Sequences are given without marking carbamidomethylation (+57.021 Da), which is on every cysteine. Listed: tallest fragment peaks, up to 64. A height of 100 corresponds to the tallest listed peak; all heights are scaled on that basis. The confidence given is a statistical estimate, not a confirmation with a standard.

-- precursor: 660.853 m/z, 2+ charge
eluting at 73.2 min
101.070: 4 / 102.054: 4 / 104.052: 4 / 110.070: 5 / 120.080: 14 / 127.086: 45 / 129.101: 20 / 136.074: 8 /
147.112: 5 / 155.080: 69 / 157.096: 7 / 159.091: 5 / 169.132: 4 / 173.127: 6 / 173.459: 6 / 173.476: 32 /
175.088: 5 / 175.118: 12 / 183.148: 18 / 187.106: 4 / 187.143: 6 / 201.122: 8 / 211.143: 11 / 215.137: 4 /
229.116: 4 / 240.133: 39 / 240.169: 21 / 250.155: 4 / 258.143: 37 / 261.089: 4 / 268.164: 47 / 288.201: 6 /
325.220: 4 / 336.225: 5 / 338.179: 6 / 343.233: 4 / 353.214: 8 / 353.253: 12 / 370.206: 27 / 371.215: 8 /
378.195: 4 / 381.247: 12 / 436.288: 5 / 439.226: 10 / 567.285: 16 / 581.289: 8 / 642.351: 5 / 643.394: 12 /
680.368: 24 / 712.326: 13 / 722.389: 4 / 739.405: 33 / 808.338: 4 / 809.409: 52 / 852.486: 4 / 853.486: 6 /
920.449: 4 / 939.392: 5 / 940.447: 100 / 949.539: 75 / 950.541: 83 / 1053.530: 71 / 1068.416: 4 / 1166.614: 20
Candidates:
- GPILMELQTYR | leaning
- GPIIMELQTYR | doubtful
I/L variants: identical fragment masses.
Measured neutral mass: 1319.691 Da
Peak identities, taking the likeliest candidate: 175.118 = y(1), 338.179 = y(2), 439.226 = y(3), 567.285 = y(4), 680.368 = y(5), 809.409 = y(6), 940.447 = y(7), 1053.530 = y(8), 1166.614 = y(9), 155.080 = b(2), 268.164 = b(3), 381.247 = b(4), 250.155 = b(3)-H2O, 127.086 = a(2), 240.169 = a(3), 353.253 = a(4), 183.148 = PI-CO internal, 211.143 = PI internal, 261.089 = ME internal, 101.070 = imm(Q), 102.054 = imm(E), 104.052 = imm(M), 136.074 = imm(Y)
Apparently also in the isolation window: GVTLPLPPAGELR [z=2] - 157.096 = b(2), 258.143 = b(3), 288.201 = y(2), 642.351 = y(6), 739.405 = y(7), 852.486 = y(8), 949.539 = y(9)

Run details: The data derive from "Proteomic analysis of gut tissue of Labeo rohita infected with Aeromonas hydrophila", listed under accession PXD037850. Derived from Labeo rohita. Peptides were generated by digestion with trypsin. Acquisition: HCD on Orbitrap Fusion.